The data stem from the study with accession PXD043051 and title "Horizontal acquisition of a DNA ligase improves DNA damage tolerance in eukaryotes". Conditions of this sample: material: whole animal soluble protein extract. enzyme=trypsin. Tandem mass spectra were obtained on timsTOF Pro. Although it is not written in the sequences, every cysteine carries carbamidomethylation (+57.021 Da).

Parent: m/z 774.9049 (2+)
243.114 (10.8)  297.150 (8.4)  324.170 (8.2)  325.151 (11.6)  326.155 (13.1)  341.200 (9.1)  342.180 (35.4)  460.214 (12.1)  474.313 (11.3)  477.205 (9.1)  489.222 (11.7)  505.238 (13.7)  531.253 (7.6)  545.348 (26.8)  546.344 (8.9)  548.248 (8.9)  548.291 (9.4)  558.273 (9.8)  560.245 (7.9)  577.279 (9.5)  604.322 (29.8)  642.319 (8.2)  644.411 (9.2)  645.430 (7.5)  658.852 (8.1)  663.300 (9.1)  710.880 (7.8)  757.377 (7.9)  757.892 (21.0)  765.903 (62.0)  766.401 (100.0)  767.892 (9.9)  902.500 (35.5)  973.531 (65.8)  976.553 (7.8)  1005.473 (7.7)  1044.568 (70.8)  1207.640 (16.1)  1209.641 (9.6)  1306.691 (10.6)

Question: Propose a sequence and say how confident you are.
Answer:
1. QNVYAAEEVAAAGKK (prob. 99%)

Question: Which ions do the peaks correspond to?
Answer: y6+ at 545.348, y7+ at 644.411, y9+ at 902.500, y10+ at 973.531, y11+ at 1044.568, y12+ at 1207.640, y12++ at 604.322, y13+ at 1306.691, y14++ at 710.880, b3+ at 342.180, b4+ at 505.238, b3-H2O+ at 324.170, b3-NH3+ at 325.151, b5-H2O+ at 558.273, precursor-H2O++ at 765.903, precursor-NH3++ at 766.401